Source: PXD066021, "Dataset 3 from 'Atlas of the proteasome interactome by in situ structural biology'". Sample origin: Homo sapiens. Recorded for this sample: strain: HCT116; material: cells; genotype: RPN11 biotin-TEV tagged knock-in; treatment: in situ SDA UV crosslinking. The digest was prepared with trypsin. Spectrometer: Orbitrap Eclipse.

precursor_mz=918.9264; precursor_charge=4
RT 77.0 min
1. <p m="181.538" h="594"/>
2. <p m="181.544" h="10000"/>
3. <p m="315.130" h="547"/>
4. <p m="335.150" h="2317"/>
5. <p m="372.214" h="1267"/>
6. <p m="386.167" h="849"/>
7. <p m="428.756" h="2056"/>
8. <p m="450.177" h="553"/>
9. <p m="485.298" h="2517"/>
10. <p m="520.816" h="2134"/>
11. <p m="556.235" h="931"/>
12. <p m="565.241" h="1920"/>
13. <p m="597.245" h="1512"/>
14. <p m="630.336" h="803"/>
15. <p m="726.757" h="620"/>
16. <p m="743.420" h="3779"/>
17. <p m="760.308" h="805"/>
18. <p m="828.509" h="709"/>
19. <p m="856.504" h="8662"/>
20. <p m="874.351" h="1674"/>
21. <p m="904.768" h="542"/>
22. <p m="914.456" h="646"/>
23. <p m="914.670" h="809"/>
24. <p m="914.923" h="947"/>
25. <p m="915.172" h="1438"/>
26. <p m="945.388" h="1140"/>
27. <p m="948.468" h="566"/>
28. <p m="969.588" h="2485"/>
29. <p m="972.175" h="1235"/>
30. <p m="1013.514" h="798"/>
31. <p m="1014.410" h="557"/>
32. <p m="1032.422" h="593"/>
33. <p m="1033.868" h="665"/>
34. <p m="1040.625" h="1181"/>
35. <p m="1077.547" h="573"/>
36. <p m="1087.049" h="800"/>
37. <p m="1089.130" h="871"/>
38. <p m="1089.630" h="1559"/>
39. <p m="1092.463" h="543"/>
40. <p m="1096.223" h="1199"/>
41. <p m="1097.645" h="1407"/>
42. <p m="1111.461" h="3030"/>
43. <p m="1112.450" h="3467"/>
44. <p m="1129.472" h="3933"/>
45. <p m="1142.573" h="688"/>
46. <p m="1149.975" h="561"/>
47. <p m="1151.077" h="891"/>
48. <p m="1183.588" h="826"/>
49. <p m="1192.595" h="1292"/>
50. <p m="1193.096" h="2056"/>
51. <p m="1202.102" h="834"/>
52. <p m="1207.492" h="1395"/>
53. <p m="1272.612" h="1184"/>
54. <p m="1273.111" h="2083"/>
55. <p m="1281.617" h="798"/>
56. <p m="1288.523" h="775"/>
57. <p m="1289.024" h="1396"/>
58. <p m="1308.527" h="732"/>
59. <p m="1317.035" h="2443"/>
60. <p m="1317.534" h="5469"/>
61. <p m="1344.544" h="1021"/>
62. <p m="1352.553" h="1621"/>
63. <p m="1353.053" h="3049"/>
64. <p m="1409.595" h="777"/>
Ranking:
* RPYGVGLLIAGYDDMGPHIFQT[Dehydrated]C[Carbamidomethyl]PSANYFDC[Carbamidomethyl]R: 90%
Elemental formula: C164H238N44O47S3
Calculated mass: 3671.6748 Da
Mass error: +0.5 ppm
From protein: Proteasome subunit alpha type-1 (PSMA1, P25786)
Protein positions: 126-157
Stretches of unproven order: R1-G6, Y12-I19, C31-R32
Annotation: 335.15 [y2], 372.21 [b7^2+], 428.76 [b8^2+], 450.18 [y3], 485.30 [b9^2+], 520.82 [b10^2+], 556.24 [y9-18^2+], 565.24 [y9^2+], 597.25 [y4], 630.34 [b6], 743.42 [b7], 760.31 [y5], 828.51 [a8], 856.50 [b8], 874.35 [y6], 914.67 [parent-17^4+], 914.92 [parent-17^4+ iso1], 915.17 [parent-17^4+ iso2], 945.39 [y7], 948.47 [b18-17^2+], 969.59 [b9], 1013.51 [b19^2+], 1014.41 [y8-18], 1032.42 [y8], 1040.63 [b10], 1087.05 [b20^2+], 1097.65 [b11], 1111.46 [y9-18], 1112.45 [y9-17], 1129.47 [y9], 1142.57 [b21-17^2+], 1151.08 [b21^2+], 1183.59 [b22-18^2+], 1192.60 [b22^2+], 1193.10 [b22^2+ iso1], 1272.61 [b23^2+], 1273.11 [b23^2+ iso1], 1288.52 [y21^2+], 1289.02 [y21^2+ iso1], 1308.53 [y22-17^2+], 1317.04 [y22^2+], 1317.53 [y22^2+ iso1], 1352.55 [y23^2+], 1353.05 [y23^2+ iso1]